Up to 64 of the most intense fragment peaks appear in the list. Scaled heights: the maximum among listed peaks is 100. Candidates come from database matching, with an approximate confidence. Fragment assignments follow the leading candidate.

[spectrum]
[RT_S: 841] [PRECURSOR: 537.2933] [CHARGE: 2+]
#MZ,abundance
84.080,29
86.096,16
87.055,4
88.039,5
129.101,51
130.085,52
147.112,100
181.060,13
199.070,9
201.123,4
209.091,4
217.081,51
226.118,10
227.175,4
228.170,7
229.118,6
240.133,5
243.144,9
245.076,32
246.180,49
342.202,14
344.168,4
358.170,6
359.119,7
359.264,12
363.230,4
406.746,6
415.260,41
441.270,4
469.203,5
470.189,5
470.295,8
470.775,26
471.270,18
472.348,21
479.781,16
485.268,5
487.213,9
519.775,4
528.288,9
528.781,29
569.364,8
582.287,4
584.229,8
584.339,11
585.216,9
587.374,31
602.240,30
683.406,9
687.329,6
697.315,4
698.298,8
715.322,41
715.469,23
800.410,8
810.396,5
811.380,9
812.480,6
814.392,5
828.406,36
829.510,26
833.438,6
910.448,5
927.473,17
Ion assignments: 147.112 is y1 +K; 246.180 is y2 +V; 359.264 is y3 +L; 472.348 is y4 +L; 587.374 is y5 +D; 715.469 is y6 +K; 829.510 is y7 +N; 415.260 is y7^2; 479.781 is y8^2 +E; 245.076 is b2 +DE; 359.119 is b3 +N; 487.213 is b4 +K; 602.240 is b5 +D; 715.322 is b6 +L; 828.406 is b7 +L; 927.473 is b8 +V; 129.101 is y1-18; 130.085 is y1-17; 228.170 is y2-18; 569.364 is y5-18; 812.480 is y7-17; 406.746 is y7-17^2; 470.775 is y8-18^2; 471.270 is y8-17^2; 469.203 is b4-18; 470.189 is b4-17; 584.229 is b5-18; 585.216 is b5-17; 697.315 is b6-18; 698.298 is b6-17; 810.396 is b7-18; 811.380 is b7-17; 910.448 is b8-17; 88.039 is a1; 217.081 is a2; 687.329 is a6; 800.410 is a7; 528.288 is p-18^2; 528.781 is p-17^2; 201.123 is internal-DL-28; 227.175 is internal-LL; 229.118 is internal-DL; 243.144 is internal-NK; 342.202 is internal-DLL; 358.170 is internal-NKD; 441.270 is internal-DLLV; 470.295 is internal-KDLL; 84.080 is immonium K-17; 86.096 is immonium L/I; 87.055 is immonium N
Leading candidate: DENKDLLVK [99%]
PTMs: none
Intensity explained: 91%
Backbone bonds with an ion: 8 of 8
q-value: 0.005
Measured neutral mass: 1072.572 Da
Order taken from the database: none

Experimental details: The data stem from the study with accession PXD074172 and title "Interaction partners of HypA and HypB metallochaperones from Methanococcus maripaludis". Taxon: Methanococcus maripaludis. Strep-tagged bait proteins purified on Strep-Tactin resin; bait-containing fractions combined and processed (some as gel bands); LC-MS/MS on Orbitrap Fusion Lumos. Conditions of this sample: material: Strep-Tactin affinity-purified protein complexes. Proteins were digested with trypsin. The spectra were recorded on Orbitrap Fusion Lumos.